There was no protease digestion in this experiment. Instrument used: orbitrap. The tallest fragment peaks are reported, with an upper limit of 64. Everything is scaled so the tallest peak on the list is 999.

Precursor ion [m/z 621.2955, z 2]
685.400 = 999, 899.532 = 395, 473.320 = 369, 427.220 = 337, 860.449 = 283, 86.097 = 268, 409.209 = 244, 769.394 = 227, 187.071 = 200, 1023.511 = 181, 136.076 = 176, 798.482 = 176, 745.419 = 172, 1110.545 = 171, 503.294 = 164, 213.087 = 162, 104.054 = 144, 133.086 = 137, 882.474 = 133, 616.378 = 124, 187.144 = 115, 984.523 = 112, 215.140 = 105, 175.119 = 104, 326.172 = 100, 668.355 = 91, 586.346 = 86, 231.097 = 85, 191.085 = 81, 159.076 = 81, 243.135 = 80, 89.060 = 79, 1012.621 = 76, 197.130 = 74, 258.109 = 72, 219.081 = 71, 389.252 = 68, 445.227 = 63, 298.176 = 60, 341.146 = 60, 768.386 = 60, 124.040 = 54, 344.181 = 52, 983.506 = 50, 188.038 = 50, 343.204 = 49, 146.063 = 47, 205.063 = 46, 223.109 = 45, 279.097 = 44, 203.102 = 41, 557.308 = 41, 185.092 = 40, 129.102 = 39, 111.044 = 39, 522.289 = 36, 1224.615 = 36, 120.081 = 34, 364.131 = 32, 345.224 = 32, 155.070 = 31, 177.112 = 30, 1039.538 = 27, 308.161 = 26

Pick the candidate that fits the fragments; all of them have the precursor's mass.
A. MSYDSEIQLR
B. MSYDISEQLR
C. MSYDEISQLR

MSYDEISQLR, choice C.

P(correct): 99%
Assigned peaks: y1 +R (175.119), y4 +SQL (503.294), y5 +I (616.378), y6 +E (745.419), y7 +D (860.449), y8 +Y (1023.511), y9 +S (1110.545), b2 +MS (219.081), b3-H2O (364.131), a2 (191.085), immonium L/I (86.097), immonium M (104.054), immonium Y (136.076)